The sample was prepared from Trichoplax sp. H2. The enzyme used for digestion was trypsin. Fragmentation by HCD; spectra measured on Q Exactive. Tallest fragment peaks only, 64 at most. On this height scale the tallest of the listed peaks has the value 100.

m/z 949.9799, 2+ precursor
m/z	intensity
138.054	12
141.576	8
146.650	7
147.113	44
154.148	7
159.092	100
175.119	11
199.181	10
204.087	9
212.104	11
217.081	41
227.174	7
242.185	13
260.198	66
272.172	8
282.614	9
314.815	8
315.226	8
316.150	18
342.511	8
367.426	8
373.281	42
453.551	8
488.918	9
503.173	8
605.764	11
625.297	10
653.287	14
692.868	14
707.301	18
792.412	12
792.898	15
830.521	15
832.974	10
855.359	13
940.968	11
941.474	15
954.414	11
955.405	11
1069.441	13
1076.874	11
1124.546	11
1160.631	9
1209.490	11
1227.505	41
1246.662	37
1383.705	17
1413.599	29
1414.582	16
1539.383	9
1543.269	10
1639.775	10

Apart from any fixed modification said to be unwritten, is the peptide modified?
No, nothing to report.

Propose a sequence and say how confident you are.
SEVAEHSDVDSAWIIIK
Posterior probability: 0.99
Next best: none

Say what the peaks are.
147.113 [y1], 260.198 [y2], 373.281 [y3], 830.521 [y7], 1246.662 [y11], 1383.705 [y12], 792.412 [y14++], 217.081 [b2], 316.150 [b3], 653.287 [b6], 855.359 [b8], 954.414 [b9], 1069.441 [b10], 1227.505 [b12], 1413.599 [b13], 707.301 [b13++], 1639.775 [b15], 242.185 [y2-H2O], 1209.490 [b12-H2O], 625.297 [a6], 940.968 [prec-H2O++], 941.474 [prec-NH3++], 199.181 [internal-II-CO], 227.174 [internal-II], 159.092 [imm(W)]

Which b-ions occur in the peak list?
b2, b3, b6, b8, b9, b10, b12, b13 and b15.

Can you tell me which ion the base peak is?
The peak at m/z 159.092 belongs to imm(W), i.e. the immonium ion of tryptophan.

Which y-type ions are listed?
y1, y2, y3, y7, y11, y12 and y14.